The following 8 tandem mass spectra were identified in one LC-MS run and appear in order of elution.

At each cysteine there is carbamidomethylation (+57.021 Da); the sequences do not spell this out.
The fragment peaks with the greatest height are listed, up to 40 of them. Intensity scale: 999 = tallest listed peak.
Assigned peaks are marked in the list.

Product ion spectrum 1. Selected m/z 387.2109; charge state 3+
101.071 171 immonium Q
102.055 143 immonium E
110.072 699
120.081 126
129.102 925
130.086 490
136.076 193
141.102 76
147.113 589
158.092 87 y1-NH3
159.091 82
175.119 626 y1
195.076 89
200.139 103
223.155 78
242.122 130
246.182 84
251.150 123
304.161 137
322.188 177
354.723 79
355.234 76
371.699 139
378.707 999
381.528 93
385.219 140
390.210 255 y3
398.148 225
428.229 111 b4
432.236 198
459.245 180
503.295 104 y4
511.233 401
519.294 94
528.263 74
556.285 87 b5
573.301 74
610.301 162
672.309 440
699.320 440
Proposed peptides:
  RAAEQTLSQR 90%
Backbone bonds with an ion: 5 of 9

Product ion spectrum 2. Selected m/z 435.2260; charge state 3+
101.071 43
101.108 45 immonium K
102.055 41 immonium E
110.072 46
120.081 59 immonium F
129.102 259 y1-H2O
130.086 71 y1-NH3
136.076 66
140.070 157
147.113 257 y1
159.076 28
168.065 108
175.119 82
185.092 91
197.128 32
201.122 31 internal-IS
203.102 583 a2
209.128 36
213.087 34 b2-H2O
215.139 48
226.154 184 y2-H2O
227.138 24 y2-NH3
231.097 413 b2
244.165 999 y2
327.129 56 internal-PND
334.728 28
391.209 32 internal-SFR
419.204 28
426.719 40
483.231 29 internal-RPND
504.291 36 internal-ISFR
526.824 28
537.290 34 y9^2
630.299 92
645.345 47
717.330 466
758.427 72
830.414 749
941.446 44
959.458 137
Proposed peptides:
  TEISFRPNDPK 90%
Backbone bonds with an ion: 3 of 10

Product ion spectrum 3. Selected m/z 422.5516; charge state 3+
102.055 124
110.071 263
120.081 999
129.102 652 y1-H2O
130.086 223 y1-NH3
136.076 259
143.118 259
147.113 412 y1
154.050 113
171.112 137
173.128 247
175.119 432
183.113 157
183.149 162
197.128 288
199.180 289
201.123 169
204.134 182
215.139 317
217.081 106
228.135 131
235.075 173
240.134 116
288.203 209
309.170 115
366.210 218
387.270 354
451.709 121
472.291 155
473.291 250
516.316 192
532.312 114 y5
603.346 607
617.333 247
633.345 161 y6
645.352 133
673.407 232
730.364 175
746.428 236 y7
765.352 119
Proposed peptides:
  DGISM(+15.99)LTADAKK 90%
Backbone bonds with an ion: 4 of 11

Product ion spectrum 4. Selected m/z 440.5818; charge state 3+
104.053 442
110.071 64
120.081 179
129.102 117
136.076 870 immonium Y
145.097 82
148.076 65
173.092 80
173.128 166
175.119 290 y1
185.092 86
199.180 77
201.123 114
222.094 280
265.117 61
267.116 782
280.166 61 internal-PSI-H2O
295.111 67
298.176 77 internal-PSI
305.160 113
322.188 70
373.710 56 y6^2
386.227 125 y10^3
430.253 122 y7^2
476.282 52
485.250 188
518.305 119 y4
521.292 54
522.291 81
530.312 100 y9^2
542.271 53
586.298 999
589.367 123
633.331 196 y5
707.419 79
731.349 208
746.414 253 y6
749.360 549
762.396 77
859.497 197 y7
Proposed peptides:
  YPSIIIDQSKR 99%
Backbone bonds with an ion: 7 of 10

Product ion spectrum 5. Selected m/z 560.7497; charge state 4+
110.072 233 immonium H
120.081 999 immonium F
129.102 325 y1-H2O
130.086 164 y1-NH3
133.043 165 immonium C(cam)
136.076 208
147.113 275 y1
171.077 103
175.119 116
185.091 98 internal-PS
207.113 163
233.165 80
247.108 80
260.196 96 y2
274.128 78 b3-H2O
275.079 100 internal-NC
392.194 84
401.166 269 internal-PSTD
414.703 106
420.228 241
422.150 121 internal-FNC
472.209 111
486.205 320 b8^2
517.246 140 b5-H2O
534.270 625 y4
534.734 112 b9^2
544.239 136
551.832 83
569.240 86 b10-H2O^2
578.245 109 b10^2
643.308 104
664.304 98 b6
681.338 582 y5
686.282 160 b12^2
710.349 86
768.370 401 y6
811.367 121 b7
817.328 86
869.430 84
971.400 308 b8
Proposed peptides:
  GPHKDEFCPSTDTSFNCLK 99%
Backbone bonds with an ion: 11 of 18

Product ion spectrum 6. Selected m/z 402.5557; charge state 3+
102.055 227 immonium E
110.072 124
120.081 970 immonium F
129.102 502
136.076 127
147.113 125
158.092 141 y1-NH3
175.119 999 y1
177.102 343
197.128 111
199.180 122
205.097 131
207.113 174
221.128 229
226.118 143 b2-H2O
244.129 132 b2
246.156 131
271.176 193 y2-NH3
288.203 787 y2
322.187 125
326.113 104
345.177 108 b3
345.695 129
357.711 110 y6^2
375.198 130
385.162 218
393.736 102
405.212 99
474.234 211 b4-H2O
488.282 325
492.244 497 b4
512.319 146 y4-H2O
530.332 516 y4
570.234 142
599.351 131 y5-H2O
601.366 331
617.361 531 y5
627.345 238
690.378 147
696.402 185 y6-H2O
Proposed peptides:
  DKTFPSEILR 99%
Backbone bonds with an ion: 7 of 9

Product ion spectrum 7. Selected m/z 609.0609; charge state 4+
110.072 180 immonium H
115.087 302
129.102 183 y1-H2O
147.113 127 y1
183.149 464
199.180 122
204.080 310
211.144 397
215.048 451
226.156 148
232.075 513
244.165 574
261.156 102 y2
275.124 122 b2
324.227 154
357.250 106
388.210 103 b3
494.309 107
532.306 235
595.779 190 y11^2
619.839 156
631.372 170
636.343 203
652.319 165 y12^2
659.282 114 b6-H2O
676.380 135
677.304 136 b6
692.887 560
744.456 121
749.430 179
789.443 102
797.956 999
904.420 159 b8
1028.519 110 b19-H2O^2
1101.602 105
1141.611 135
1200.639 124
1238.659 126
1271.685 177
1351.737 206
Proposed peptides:
  HHLSDSLNLIITSDHGMTTVNK 90%
Backbone bonds with an ion: 8 of 21
Probable second peptide in the scan: ACPLLANDNILHHLPK (3+, m/z 609.33): b2 232.075, y2 244.165, y3 357.250, y4 494.309, y5 631.372, y6 744.456, y11 1271.685

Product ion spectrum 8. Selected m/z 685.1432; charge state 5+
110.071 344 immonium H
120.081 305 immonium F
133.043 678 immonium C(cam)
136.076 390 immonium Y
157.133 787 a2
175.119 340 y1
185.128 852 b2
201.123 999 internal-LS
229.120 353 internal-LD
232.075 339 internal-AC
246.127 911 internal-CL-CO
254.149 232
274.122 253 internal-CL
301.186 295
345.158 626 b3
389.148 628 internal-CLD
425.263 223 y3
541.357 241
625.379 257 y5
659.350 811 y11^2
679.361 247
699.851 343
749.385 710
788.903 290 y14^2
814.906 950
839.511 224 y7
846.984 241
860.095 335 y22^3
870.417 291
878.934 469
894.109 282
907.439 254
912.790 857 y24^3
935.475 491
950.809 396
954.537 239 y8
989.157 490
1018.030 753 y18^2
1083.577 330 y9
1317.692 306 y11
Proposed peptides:
  IACLDLGTNEYHPFTLTSAPHEDTLSLHIR 90%
Backbone bonds with an ion: 13 of 29

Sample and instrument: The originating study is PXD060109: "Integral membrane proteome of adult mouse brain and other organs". Derived from Mus musculus. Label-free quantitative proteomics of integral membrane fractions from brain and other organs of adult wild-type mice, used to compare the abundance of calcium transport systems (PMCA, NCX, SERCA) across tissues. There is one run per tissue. Recorded for this sample: genotype: wild type; material: intestine; extract: integral membrane fraction (carbonate-extracted); time: adult. Proteins were cut into peptides with trypsin.